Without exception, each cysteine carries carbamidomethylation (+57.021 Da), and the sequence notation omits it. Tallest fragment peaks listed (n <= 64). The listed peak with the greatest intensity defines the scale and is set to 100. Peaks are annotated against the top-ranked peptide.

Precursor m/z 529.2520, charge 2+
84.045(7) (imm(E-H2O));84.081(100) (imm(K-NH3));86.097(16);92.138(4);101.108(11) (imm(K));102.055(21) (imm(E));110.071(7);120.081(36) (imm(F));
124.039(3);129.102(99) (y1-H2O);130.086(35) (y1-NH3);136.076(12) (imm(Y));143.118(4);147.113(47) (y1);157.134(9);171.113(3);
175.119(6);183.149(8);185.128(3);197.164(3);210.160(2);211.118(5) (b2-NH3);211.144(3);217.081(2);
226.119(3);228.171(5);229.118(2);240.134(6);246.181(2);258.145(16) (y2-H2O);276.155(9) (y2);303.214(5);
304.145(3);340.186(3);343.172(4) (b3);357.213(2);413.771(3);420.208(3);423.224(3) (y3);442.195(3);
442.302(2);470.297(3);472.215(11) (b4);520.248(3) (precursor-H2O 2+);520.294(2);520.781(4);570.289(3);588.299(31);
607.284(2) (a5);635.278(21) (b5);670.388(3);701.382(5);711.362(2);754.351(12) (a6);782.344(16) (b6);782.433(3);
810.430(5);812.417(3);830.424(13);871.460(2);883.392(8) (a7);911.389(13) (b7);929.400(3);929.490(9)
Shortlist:
1. ARDEYFEK (0.99)
Chemical formula: C47H68N12O16
Calculated monoisotopic mass: 1056.4876 Da
Explained intensity: 70%
Cleavages seen: 5 of 7
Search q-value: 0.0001
Observed mass: 1056.489 Da

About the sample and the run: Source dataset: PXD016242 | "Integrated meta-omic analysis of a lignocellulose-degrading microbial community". The proteins were cleaved with trypsin. Peptides were fragmented with HCD and the spectra were recorded on Q Exactive.